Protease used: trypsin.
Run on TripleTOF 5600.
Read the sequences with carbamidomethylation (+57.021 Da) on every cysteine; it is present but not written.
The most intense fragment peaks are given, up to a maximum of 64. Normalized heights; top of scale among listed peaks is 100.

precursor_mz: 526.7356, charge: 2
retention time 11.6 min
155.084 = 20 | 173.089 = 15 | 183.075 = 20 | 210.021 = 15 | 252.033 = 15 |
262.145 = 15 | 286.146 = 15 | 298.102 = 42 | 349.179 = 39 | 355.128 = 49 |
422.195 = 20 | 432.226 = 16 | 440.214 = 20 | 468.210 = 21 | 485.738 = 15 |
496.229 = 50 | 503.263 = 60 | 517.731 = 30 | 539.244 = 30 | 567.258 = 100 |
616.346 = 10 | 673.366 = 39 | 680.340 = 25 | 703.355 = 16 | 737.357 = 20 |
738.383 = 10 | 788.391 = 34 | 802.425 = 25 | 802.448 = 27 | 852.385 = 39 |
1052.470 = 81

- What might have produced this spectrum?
  EADGLAM[+15.9949]SSR
Confidence in the match: very high, 99%

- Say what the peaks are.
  {"173.09": "a2+", "183.08": "b2-H2O+", "262.15": "y2+", "298.10": "b3-H2O+", "349.18": "y3+", "355.13": "b4-H2O+", "468.21": "b5-H2O+", "496.23": "y4+", "503.26": "y5-CH4SO+", "517.73": "p-H2O++", "539.24": "b6-H2O+", "567.26": "y5+", "616.35": "y6-CH4SO+", "673.37": "y7-CH4SO+", "680.34": "y6+", "737.36": "y7+", "788.39": "y8-CH4SO+", "852.39": "y8+", "1052.47": "p+"}